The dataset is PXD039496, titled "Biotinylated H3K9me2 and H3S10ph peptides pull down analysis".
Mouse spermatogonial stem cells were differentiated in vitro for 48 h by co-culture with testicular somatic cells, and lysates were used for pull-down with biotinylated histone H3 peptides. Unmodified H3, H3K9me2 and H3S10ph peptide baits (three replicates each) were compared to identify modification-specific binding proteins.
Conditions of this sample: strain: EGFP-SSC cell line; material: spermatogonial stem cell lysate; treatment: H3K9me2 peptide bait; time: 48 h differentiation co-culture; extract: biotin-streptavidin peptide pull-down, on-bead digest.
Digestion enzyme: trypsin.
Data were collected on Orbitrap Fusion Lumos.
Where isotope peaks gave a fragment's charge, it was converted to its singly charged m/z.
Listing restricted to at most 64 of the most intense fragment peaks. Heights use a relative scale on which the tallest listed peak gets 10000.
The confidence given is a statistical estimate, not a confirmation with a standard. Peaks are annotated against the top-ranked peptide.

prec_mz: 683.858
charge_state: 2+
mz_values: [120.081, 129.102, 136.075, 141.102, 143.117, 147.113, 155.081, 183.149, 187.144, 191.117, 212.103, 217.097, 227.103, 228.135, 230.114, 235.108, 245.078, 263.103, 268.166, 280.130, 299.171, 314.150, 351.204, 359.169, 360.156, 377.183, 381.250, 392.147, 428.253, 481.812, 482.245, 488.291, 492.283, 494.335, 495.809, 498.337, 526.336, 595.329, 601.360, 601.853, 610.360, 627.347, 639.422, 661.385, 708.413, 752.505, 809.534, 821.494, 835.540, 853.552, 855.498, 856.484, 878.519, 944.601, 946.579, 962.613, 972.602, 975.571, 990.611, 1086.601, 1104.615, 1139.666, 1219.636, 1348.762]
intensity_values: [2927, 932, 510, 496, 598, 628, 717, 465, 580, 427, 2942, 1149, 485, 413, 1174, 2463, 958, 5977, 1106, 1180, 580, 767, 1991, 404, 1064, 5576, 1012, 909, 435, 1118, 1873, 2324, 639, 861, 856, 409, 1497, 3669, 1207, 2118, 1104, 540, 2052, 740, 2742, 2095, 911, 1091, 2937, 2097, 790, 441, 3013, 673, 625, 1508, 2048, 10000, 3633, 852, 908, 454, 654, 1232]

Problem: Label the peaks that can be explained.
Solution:
Imm-F	120.081
y1-H2O+	129.102
y1+	147.113
int(PG)	155.081
int(EP)	227.103
a2+	235.108
int(DE)	245.078
b2+	263.103
int(PGL)	268.166
y3+	351.204
int(PGLI)	381.250
b3+	392.147
y4+	482.245
y9++	488.291
int(PGLIL)	494.335
y5+	595.329
y6+	708.413
y7+	821.494
y8+	878.519
y9+	975.571
y10-H2O+	1086.601
y10+	1104.615
y11+	1219.636

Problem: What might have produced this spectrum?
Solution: FDEPGLILMGFK
Probability correct: 99%

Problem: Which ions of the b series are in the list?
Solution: b2 and b3.

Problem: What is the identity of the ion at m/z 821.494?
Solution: The peak at m/z 821.494 is the ion y7+, which here means the last 7 residues (LILMGFK), charge 1+.

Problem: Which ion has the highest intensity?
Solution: The annotation at m/z 975.571 is y9+, which stands for the last 9 residues (PGLILMGFK), charge 1+.

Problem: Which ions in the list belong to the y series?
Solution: y1, y3, y4, y5, y6, y7, y8, y9, y10 and y11.